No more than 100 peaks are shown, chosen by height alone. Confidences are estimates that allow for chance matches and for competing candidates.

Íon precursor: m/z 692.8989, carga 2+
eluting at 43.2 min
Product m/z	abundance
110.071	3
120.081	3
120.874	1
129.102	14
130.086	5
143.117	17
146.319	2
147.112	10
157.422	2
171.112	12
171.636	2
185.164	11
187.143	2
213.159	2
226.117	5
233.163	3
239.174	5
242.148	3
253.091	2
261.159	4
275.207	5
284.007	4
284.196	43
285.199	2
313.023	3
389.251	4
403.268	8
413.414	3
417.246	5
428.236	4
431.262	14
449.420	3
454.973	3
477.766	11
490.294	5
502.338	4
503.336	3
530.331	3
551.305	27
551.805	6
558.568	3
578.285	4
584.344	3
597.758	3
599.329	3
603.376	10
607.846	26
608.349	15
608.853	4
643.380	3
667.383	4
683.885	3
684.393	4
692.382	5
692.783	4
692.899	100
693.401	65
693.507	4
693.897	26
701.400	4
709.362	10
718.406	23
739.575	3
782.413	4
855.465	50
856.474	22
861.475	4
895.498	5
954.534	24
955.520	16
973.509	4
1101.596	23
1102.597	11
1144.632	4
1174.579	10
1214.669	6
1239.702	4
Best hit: GIIFVHDLTNKK
Probability correct: 0.99
Other possibilities: none in contention
Elemental formula: C64H105N17O17
Calculated monoisotopic mass: 1383.7874 Da
Precursor mass error: -3.0 ppm
Share of listed intensity explained: 81%
Cleavages seen: 10 of 11
Protein's organism: Homo sapiens
Assignments: H immonium 110.071, F immonium 120.081, y1-H2O 129.102, y1-NH3 130.086, a2 143.117, y1 147.112, b2 171.112, IF-CO internal 233.163, HD internal 253.091, IF internal 261.159, y2 275.207, b3 284.196, b3 13C 285.199, y3 389.251, a4 403.268, y7++ 428.236, b4 431.262, y8++ 477.766, y4 490.294, a5 502.338, b5 530.331, y9++ 551.305, y9++ 13C 551.805, y10-NH3++ 599.329, y5 603.376, y10++ 607.846, y10++ 13C 608.349, y10++ 13C2 608.853, b6 667.383, prec-H2O++ 683.885, prec-NH3++ 684.393, prec++ 692.899, prec++ 13C 693.401, prec++ 13C2 693.897, y6 718.406, b7 782.413, y7 855.465, y7 13C 856.474, b8 895.498, y8 954.534, y9 1101.596, y9 13C 1102.597, y10 1214.669

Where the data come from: The sample analysed here came from Homo sapiens. Fragmented by HCD.